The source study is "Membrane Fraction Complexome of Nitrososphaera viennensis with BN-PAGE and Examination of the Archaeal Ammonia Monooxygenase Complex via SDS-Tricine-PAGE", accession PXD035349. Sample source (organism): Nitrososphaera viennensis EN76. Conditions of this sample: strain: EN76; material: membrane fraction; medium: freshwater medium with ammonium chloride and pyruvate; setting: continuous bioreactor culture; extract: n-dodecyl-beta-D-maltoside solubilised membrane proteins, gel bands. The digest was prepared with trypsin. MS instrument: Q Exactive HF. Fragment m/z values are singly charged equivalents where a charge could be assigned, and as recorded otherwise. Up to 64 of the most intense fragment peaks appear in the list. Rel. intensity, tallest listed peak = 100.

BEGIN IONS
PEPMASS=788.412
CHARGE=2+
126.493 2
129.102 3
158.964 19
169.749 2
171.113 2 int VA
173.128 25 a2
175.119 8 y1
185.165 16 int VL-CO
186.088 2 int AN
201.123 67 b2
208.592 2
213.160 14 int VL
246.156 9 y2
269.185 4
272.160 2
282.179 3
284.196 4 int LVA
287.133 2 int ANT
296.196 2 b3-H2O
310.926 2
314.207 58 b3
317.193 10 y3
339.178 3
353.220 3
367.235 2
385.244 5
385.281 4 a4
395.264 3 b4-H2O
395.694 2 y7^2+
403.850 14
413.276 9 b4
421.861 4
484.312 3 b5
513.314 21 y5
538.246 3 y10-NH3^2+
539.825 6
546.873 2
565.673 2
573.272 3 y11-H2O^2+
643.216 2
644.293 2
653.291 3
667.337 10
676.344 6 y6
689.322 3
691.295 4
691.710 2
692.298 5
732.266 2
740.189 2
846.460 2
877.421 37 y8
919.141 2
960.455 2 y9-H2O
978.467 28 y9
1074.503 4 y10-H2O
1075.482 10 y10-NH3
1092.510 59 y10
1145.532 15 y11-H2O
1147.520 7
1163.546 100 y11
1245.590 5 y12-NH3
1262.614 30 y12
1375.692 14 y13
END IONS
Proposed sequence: TVLVANTSNM[Dioxidation]PVAAR
Estimated confidence: highly likely, 90%
Other candidates: none in contention
Chemical formula: C65H114N20O23S | From protein: A-type ATP synthase subunit A (atpA, A0A060HN08) | Location: 292-306 | Organism: Nitrososphaera viennensis | Neutral mass: 1574.809 Da